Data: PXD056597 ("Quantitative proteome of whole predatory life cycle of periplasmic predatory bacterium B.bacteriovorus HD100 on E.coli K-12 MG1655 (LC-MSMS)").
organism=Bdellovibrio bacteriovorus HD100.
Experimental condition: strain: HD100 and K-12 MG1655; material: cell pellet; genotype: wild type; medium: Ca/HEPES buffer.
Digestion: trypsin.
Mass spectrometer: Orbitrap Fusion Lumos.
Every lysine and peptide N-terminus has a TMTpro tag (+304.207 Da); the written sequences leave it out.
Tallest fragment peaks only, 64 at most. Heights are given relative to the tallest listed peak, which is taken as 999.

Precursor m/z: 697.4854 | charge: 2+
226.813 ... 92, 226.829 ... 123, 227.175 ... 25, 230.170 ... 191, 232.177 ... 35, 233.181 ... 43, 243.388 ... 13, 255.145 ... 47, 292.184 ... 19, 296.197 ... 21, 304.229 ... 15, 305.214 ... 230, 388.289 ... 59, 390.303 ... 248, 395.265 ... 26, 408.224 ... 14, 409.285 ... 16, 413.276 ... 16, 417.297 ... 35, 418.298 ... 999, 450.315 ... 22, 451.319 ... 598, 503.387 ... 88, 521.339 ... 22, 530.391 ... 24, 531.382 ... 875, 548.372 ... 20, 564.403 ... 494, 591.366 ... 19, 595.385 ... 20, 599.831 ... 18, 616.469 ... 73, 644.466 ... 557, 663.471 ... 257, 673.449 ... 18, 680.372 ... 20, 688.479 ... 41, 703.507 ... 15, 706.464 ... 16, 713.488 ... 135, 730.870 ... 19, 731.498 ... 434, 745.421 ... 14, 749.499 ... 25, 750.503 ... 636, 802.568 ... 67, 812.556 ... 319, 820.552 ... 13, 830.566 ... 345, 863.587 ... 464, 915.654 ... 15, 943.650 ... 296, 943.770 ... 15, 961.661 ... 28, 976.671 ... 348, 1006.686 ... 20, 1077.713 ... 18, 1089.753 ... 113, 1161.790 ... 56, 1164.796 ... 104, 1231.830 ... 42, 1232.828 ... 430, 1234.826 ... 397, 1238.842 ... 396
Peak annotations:
* 451.32 = y1 +K
* 564.40 = y2 +L
* 663.47 = y3 +V
* 750.50 = y4 +S
* 863.59 = y5 +I
* 976.67 = y6 +I
* 418.30 = b1 +L
* 531.38 = b2 +I
* 644.47 = b3 +I
* 731.50 = b4 +S
* 830.57 = b5 +V
* 943.65 = b6 +L
* 713.49 = b4-H2O
* 812.56 = b5-H2O
* 390.30 = a1
* 503.39 = a2
* 616.47 = a3
* 703.51 = a4
* 802.57 = a5
* 915.65 = a6
* 688.48 = prec-H2O^2
* 227.18 = internal II
* 413.28 = internal IISV
* 305.21 = tag ion
Match: LIISVLK - 60%; or LILSVIK - 35%
Mass alone cannot separate the I and L versions.
Measured neutral mass: 1392.956 Da